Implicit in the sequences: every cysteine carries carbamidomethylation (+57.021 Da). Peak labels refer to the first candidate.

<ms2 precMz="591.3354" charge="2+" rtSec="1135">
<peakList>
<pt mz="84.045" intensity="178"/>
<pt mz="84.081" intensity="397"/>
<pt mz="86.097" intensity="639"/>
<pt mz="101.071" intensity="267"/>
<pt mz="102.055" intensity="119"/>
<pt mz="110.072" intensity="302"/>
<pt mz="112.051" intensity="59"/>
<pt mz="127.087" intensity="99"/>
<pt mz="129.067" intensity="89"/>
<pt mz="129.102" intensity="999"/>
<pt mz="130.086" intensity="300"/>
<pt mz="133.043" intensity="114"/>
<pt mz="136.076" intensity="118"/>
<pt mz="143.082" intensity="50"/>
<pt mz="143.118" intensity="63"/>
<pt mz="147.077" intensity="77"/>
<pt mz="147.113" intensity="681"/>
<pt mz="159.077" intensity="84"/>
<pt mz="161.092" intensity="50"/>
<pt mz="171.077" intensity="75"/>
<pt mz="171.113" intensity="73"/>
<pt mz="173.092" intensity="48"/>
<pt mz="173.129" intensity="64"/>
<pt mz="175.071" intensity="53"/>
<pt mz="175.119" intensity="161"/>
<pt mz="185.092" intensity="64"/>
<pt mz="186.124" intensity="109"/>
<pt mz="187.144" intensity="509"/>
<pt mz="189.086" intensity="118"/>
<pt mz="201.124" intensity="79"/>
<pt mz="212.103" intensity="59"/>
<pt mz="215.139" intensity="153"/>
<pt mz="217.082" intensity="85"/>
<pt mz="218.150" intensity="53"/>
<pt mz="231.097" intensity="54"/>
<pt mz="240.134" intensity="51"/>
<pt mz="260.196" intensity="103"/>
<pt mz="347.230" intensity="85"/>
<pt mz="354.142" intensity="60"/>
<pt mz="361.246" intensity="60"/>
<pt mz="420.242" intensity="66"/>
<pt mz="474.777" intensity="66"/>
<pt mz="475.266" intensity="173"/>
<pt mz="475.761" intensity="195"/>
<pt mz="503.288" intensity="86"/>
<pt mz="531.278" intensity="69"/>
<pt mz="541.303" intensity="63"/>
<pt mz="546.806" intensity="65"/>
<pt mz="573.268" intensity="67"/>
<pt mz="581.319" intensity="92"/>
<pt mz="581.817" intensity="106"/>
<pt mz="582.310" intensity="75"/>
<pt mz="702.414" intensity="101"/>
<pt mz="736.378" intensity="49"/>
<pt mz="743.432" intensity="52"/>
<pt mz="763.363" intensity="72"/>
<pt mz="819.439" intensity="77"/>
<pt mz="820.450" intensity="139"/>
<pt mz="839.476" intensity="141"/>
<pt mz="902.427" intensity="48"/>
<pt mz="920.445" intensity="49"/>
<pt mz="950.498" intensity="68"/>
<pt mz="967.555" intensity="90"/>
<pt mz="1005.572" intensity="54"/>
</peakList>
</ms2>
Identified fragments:
mz,ion
147.113,y1
260.196,y2
347.230,y3
702.414,y6
839.476,y7
420.242,y7^2
215.139,b2
736.378,b6
129.102,y1-H2O
130.086,y1-NH3
950.498,y8-NH3
475.266,y8-H2O^2
475.761,y8-NH3^2
187.144,a2
173.129,int SI-CO
201.124,int SI
84.045,Q-NH3 immonium
84.081,K-NH3 immonium
86.097,L/I immonium
101.071,Q immonium
110.072,H immonium
Peptide call: TIQHQQVSIK (confidence 99%)
Elemental formula: C51H88N16O16 | Intensity explained: 63% | Bond coverage: 7 of 9 | Taxon: Giardia intestinalis | Observed mass: 1180.656 Da | Order taken from the database: T1-I2

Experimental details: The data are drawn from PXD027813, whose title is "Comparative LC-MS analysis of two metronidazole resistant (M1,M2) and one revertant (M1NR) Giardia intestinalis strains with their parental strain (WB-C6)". Sample: Giardia lamblia ATCC 50803. Trophozoites grown to 80% confluence in TYI-S-33, PBS-washed pellets lysed in octyl glucopyranoside/6 M urea, reduced, alkylated, on-filter trypsin digest; label-free 150 min C18 reversed-phase gradient on Q Exactive Plus Orbitrap. Recorded for this sample: material: trophozoite cells; medium: TYI-S-33; strain: WB-C6; genotype: parental, metronidazole sensitive. Proteins were cut into peptides with trypsin. The peptide ions were fragmented by HCD; the mass spectrometer was Q Exactive Plus.